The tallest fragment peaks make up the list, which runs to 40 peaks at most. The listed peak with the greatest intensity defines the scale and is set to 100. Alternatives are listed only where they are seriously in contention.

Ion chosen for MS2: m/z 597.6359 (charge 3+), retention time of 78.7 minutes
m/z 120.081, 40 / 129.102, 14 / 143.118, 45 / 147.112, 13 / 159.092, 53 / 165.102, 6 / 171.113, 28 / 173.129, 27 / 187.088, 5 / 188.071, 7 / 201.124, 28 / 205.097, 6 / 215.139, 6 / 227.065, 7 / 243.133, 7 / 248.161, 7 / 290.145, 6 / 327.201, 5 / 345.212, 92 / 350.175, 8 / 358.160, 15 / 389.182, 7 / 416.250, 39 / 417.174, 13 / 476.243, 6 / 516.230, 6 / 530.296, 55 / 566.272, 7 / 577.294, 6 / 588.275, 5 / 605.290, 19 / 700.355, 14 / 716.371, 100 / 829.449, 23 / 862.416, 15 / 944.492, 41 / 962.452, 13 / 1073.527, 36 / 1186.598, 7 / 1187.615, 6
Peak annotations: 716.371 y6, 345.212 y3, 530.296 y5, 159.092 W immonium, 143.118 a2, 944.492 y8, 120.081 F immonium, 416.250 y4, 1073.527 y9, 171.113 b2, 829.449 y7, 605.290 b6, 358.160 internal LED, 129.102 y1-H2O, 700.355 b7-H2O, 147.112 y1, 962.452 b9, 350.175 y6-NH3++, 243.133 internal LE, 1186.598 y10, 248.161 y2, 205.097 internal GF, 577.294 a6, 215.139 internal LE-CO, 327.201 y3-H2O
Call: AVETGFLEDLWNAPTK
Match probability: 0.99
Also possible: none
PTMs: none; Elemental formula: C82H123N19O26; Theoretical neutral mass: 1789.8887 Da; Precursor error: -1.6 ppm; Matched intensity: 82%; Stretches of unproven order: A1-V2, E3-F6

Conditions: Protein digestion was performed with trypsin. Which instrument and fragmentation? Q Exactive and HCD.